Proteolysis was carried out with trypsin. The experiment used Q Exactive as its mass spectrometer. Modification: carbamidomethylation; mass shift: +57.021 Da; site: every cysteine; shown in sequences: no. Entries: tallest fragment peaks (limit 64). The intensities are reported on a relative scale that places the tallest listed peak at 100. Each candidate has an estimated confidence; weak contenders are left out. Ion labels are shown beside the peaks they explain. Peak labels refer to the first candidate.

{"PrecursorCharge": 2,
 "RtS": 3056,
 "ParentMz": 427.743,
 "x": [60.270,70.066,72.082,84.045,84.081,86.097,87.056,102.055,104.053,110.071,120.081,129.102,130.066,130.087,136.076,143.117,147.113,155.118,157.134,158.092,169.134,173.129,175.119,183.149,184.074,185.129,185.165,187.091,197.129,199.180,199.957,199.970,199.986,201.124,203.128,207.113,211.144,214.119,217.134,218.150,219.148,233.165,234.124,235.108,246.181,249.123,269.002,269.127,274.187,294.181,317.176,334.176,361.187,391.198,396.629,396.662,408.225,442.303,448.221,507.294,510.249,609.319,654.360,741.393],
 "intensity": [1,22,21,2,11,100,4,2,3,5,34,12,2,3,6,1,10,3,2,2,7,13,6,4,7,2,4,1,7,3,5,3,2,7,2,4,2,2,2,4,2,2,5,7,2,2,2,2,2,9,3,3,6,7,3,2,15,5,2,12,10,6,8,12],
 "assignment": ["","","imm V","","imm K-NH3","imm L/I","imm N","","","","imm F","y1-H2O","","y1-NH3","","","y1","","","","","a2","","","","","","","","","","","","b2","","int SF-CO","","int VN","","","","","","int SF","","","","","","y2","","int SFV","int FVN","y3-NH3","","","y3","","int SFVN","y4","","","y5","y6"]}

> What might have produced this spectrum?
* LSFVNFK	0.99

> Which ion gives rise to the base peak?
At m/z 86.097 the ion is imm L/I, which denotes the immonium ion of leucine or isoleucine.